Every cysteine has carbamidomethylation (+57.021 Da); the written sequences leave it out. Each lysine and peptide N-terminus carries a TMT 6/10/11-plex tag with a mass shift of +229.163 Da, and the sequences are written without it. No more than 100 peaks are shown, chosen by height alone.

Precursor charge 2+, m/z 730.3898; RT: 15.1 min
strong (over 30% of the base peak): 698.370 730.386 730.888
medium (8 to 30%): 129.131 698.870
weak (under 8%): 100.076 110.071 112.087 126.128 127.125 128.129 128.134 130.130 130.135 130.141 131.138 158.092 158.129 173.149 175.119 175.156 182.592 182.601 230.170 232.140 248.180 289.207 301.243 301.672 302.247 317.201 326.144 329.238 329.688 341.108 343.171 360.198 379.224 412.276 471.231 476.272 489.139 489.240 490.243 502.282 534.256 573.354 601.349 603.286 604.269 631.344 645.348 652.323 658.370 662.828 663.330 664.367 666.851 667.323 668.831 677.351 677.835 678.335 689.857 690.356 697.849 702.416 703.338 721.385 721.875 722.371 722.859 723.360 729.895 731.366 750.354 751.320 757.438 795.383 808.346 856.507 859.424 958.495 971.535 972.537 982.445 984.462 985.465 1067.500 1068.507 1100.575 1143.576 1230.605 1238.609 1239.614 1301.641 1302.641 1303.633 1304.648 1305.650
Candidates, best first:
#1 SGQVGVVDEQGR: near certain
Elemental formula: C57[13C]4H103N18[15N]O22
Theoretical neutral mass: 1458.7630 Da
Precursor error: +1.4 ppm
Intensity explained: 64%
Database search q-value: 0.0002
Assignments: Imm-R-NH3 = 112.087; tag reporter = 126.128; tag reporter = 127.125; tag reporter = 128.129; tag reporter = 128.134; tag reporter = 129.131; tag reporter = 130.130; tag reporter = 130.135; tag reporter = 130.141; tag reporter = 131.138; y1-NH3 = 158.092; y1 = 175.119; cleaved tag = 230.170; y2 = 232.140; a1 = 289.207; b1 = 317.201; y3-NH3 = 343.171; y3 = 360.198; y4-H2O = 471.231; y4 = 489.240; y4 iso1 = 490.243; b3 = 502.282; a4 = 573.354; b4 = 601.349; y5 = 604.269; b5 = 658.370; y6 = 703.338; parent-H2O 2+ = 721.385; parent-NH3 2+ = 721.875; parent-NH3 2+ iso1 = 722.371; parent 2+ = 730.386; parent 2+ iso1 = 730.888; b6 = 757.438; b7 = 856.507; y8 = 859.424; y9 = 958.495; b8 = 971.535; b8 iso1 = 972.537; b9 = 1100.575; y11 = 1143.576

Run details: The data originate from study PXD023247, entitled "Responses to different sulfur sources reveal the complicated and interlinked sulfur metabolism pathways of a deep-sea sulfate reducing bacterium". The origin of the sample is Oceanidesulfovibrio marinus. Conditions of this sample: run type: fraction series; strain: CS1; material: cells. Enzyme used for proteolysis: trypsin. The instrument was Q Exactive Plus, and the fragmentation method was HCD.